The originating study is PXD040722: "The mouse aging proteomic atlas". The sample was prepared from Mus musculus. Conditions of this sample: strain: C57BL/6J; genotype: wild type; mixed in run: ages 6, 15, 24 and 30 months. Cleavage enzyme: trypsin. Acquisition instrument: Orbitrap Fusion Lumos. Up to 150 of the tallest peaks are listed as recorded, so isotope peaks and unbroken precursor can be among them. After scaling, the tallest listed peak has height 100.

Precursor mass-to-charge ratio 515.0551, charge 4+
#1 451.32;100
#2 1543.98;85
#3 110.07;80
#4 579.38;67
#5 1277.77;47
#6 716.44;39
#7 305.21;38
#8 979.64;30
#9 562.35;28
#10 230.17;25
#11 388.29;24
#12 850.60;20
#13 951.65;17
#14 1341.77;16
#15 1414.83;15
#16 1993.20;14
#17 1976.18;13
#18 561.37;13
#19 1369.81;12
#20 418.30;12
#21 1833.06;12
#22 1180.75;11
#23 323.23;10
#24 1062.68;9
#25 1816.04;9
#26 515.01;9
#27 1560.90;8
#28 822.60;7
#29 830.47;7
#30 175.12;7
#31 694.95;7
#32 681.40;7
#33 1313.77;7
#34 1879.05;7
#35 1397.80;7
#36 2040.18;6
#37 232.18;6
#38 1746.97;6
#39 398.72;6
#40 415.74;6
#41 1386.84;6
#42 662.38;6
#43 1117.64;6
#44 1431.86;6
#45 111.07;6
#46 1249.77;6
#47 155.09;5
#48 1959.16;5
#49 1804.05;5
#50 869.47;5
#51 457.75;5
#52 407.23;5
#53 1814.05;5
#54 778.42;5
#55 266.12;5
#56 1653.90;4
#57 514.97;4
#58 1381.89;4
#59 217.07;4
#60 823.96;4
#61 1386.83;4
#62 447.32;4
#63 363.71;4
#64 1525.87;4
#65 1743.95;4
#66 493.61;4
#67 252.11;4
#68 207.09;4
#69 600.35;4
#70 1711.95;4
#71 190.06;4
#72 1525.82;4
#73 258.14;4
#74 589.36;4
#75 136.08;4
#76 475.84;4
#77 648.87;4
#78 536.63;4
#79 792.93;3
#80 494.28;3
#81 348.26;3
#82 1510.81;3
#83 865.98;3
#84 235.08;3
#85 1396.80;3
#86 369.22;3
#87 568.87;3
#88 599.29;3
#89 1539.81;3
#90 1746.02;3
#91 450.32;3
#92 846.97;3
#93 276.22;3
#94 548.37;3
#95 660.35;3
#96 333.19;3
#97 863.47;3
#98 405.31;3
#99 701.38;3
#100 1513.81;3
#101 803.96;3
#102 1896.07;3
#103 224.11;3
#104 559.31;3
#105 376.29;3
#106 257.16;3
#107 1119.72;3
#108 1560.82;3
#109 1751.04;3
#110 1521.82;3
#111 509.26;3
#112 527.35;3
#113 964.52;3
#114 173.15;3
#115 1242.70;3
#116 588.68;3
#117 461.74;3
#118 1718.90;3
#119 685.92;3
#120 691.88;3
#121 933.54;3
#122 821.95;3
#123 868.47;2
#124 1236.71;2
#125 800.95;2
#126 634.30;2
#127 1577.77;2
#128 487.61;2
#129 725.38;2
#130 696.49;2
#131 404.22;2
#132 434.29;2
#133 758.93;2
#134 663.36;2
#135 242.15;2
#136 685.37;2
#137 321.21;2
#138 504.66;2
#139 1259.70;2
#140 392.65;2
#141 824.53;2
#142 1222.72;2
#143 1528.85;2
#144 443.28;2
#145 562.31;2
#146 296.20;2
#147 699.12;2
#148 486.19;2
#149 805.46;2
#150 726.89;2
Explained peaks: 110.07 (H immonium) | 111.07 (H immonium M+1) | 224.11 (int NH-CO) | 252.11 (int NH) | 266.12 (int HQ) | 305.21 (tag ion) | 407.23 (y4-NH3++) | 415.74 (y4++) | 418.30 (b1) | 434.29 (y1-NH3) | 451.32 (y1) | 457.75 (y5-NH3++) | 493.61 (b7+++) | 561.37 (y2-H2O) | 562.35 (y2-NH3) | 579.38 (y2) | 662.38 (b6-H2O++) | 716.44 (y3) | 822.60 (a2) | 850.60 (b2) | 951.65 (a3) | 979.64 (b3) | 1062.68 (b4-CH4SO) | 1277.77 (b6-CH4SO) | 1313.77 (a6) | 1341.77 (b6) | 1414.83 (b7-CH4SO)
Candidates, best first:
#1 (+304.21)-LK(+304.21)EM(+15.99)TNHQK(+304.21)	0.99
Mods: a TMTpro tag on the N-terminus, a TMTpro tag on K2, oxidation on M4 and a TMTpro tag on K9 | Monoisotopic mass: 2056.1921 Da | Matched intensity: 49% | Cleavages seen: 7 of 8 | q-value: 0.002 | Protein: Kinesin-1 heavy chain (Kif5b, Q61768) | Protein positions: 540-548 | Observed mass: 2056.191 Da